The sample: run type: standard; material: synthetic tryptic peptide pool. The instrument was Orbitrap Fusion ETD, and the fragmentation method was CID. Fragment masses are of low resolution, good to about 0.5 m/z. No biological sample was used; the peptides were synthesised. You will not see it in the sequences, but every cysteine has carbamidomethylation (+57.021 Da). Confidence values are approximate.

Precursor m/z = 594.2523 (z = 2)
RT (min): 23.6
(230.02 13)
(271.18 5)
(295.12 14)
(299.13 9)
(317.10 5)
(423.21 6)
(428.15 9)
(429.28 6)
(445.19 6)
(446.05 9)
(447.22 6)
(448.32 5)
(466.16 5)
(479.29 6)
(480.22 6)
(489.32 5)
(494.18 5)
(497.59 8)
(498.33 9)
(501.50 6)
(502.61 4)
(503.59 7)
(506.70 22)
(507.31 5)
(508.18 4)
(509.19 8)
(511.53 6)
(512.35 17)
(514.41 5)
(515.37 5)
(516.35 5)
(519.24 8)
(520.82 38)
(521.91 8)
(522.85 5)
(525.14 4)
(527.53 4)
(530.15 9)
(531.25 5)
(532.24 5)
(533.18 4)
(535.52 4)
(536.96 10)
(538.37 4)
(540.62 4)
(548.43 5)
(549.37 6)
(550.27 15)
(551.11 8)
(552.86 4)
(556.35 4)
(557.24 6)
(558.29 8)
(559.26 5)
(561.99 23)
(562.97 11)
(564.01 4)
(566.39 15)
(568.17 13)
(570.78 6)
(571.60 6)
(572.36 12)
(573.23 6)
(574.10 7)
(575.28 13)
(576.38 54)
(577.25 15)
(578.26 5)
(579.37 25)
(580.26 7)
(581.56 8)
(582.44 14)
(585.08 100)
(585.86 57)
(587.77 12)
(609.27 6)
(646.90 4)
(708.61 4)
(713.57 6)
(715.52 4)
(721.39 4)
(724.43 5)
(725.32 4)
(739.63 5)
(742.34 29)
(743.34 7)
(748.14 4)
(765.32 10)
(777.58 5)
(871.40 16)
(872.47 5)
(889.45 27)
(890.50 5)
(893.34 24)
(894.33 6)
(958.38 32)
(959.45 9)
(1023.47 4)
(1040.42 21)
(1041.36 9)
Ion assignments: b2+ 230.02; y2+ 295.12; b3-H2O+ 299.13; b3+ 317.10; y3+ 423.21; b4-H2O+ 428.15; b4+ 446.05; b8++ 520.82; y4+ 579.37; y4+ M+1 580.26; prec-H2O++ 585.08; b5+ 609.27; y5+ 742.34; y5+ M+1 743.34; b6+ 765.32; y6+ 871.40; y6+ M+1 872.47; b7+ 893.34; b7+ M+1 894.33; y7+ 958.38; y7+ M+1 959.45; b8-NH3+ 1023.47; b8+ 1040.42; b8+ M+1 1041.36
Proposed peptide: NDSEYRQFE
Chance of being right: 0.99
Elemental formula: C50H70N14O20; Theoretical neutral mass: 1186.4891 Da; Mass error: +0.8 ppm; Bond coverage: 7 of 8; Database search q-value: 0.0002; Observed mass: 1186.490 Da; Residues the ladder does not order: N1-D2